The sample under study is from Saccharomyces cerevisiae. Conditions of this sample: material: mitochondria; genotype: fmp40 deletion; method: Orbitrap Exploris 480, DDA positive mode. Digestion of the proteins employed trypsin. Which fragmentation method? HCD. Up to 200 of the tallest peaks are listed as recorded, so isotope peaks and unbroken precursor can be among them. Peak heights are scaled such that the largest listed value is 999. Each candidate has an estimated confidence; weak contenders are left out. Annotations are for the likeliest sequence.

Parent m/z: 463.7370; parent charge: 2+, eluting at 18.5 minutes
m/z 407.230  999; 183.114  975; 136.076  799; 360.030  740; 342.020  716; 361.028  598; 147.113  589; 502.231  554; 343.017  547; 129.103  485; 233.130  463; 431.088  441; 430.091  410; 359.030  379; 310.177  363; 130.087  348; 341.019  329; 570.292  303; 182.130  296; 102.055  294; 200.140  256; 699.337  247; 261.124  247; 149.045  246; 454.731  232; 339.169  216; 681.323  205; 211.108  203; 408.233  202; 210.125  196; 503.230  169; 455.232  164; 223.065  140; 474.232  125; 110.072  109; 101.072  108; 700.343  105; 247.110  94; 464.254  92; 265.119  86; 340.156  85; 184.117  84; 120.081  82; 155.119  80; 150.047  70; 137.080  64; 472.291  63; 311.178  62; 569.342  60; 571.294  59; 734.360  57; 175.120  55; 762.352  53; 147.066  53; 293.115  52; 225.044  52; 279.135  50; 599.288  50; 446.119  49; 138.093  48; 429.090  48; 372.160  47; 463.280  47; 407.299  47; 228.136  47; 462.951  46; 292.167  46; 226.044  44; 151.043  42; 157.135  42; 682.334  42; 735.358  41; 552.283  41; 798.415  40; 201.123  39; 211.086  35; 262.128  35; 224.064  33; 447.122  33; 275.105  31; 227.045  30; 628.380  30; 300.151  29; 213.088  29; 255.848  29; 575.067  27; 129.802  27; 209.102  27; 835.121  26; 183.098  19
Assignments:
101.072: a1
102.055: immonium E
129.103: y1-H2O
130.087: y1-NH3
136.076: immonium Y
137.080: immonium Y isotope
147.113: y1
200.140: a2
210.125: b2-H2O
211.108: b2-NH3
228.136: b2
292.167: y2-H2O
310.177: y2
311.178: y2 isotope
339.169: b3-H2O
407.230: y3
408.233: y3 isotope
454.731: p-H2O 2+
455.232: p-H2O 2+ isotope
502.231: b4-H2O
552.283: y4-H2O
570.292: y4
571.294: y4 isotope
599.288: b5-H2O
681.323: y5-H2O
699.337: y5
700.343: y5 isotope
762.352: b6-H2O
Sequence: QVEYPYK, very strong, 99%
Modifications: none; Chemical formula: C44H63N9O13; Precursor error: +5.3 ppm; Explained intensity: 44%; Cleavages seen: 5 of 6; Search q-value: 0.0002; Protein: Mitochondrial genome maintenance protein MGM101 (MGM101, P32787); Organism: Saccharomyces cerevisiae; Order not shown by the fragments: Q1-V2